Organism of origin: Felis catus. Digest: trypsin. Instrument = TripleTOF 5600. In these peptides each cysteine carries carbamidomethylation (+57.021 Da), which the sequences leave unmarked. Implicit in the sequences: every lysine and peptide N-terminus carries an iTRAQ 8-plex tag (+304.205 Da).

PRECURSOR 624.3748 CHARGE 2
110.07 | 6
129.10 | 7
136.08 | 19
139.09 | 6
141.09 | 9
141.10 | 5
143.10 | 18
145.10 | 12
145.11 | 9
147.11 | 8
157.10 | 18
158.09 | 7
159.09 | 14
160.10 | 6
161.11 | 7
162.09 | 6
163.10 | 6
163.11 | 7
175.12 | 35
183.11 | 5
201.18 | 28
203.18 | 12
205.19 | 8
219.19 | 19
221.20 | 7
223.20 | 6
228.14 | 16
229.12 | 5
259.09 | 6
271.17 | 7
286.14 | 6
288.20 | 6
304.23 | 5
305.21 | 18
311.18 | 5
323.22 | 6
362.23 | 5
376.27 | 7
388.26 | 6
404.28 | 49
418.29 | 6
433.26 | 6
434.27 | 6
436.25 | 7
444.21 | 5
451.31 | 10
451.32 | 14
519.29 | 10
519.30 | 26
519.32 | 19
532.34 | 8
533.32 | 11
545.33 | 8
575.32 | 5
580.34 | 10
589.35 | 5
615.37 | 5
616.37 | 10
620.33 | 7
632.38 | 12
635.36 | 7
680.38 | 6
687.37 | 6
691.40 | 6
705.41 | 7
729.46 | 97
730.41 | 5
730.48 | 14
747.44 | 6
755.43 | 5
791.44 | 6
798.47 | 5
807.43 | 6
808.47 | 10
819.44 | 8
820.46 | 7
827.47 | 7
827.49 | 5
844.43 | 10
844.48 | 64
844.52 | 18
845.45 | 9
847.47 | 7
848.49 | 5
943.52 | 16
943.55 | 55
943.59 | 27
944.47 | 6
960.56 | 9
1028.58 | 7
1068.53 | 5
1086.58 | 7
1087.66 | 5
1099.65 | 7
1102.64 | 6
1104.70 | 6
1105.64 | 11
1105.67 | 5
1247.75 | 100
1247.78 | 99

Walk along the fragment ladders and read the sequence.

In neutral form, the 2+ precursor at m/z 624.3748 has a mass of 1246.735 Da.

y ladder as read from the C-terminus, with water plus a proton (19.018) as the base:
y1 175.12: +156.10 = R
y2 288.20: +113.08 = L/I
y ion 616.37: +328.17 = a gap, left open
y ion 729.46: +113.09 = L/I
y ion 844.48: +115.02 = D
From: last y ion; to: whole peptide (MH+); difference: 403.26 = V with the terminal +304.21

Here is the b series, read from the N-terminus and starting from a proton (1.007):
b1 404.28: +403.27 = V with the terminal +304.21
b2 519.30: +115.02 = D
b3 632.38: +113.08 = L/I
b5 847.47: +215.09 = perhaps N + T, or Q + S (order unknown)
b6 960.56: +113.09 = L/I
What remains between the final b ion and the whole peptide (MH+, less water)? 269.17 = perhaps L/I + R (order unknown)

That gives VDL{215.09}LLR; these steps do not settle the rest. L is written for L/I.

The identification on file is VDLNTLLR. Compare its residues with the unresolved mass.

Gap 215.09 -> NT (215.091)
Its calculated mass is 1246.755 Da, and the precursor gives 1246.735.

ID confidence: 0.90
Ions assigned: y1 = 175.12, y2 = 288.20, y5 = 616.37, y6 = 729.46, y7 = 844.48, b1 = 404.28, b2 = 519.30, b3 = 632.38, b5 = 847.47, b6 = 960.56, y1-NH3 = 158.09, y2-NH3 = 271.17, y7-NH3 = 827.47, b6-NH3 = 943.55, p-H2O 2+ = 615.37, p = 1247.75, int(DLNT) = 444.21, tag ion = 305.21